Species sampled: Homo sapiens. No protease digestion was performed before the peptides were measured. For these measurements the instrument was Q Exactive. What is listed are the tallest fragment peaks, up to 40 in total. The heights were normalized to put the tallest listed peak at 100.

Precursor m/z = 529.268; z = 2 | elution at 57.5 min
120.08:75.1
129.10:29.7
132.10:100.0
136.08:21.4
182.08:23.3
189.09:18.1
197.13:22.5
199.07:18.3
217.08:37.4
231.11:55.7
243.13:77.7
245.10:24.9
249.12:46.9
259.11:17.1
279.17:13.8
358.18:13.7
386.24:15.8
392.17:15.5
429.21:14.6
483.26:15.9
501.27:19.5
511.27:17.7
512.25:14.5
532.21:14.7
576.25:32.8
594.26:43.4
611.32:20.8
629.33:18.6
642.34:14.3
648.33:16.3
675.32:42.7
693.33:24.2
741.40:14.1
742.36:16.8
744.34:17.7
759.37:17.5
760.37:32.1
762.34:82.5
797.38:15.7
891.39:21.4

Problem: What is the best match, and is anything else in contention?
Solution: M(ox)PLPGVGEEL
Reliability: secure
Close rivals: none in contention

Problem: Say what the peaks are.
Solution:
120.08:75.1 [unknown]
129.10:29.7 [unknown]
132.10:100.0 [y1]
136.08:21.4 [unknown]
182.08:23.3 [unknown]
189.09:18.1 [unknown]
197.13:22.5 [unknown]
199.07:18.3 [unknown]
217.08:37.4 [unknown]
231.11:55.7 [unknown]
243.13:77.7 [y2-H2O]
245.10:24.9 [b2]
249.12:46.9 [unknown]
259.11:17.1 [unknown]
279.17:13.8 [unknown]
358.18:13.7 [b3]
386.24:15.8 [unknown]
392.17:15.5 [unknown]
429.21:14.6 [unknown]
483.26:15.9 [unknown]
501.27:19.5 [unknown]
511.27:17.7 [unknown]
512.25:14.5 [b5]
532.21:14.7 [unknown]
576.25:32.8 [unknown]
594.26:43.4 [unknown]
611.32:20.8 [b6]
629.33:18.6 [unknown]
642.34:14.3 [unknown]
648.33:16.3 [unknown]
675.32:42.7 [unknown]
693.33:24.2 [unknown]
741.40:14.1 [unknown]
742.36:16.8 [unknown]
744.34:17.7 [unknown]
759.37:17.5 [unknown]
760.37:32.1 [unknown]
762.34:82.5 [unknown]
797.38:15.7 [b8]
891.39:21.4 [unknown]

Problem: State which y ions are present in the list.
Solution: y1.

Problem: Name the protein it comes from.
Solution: S-adenosylhomocysteine hydrolase-like protein 1 (AHCYL1, O43865), residues 7 to 16.

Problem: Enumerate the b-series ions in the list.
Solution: b2, b3, b5, b6 and b8.

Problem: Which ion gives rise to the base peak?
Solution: Ion: y1. m/z: 132.10. Corresponds to the last residue (L), charge 1+.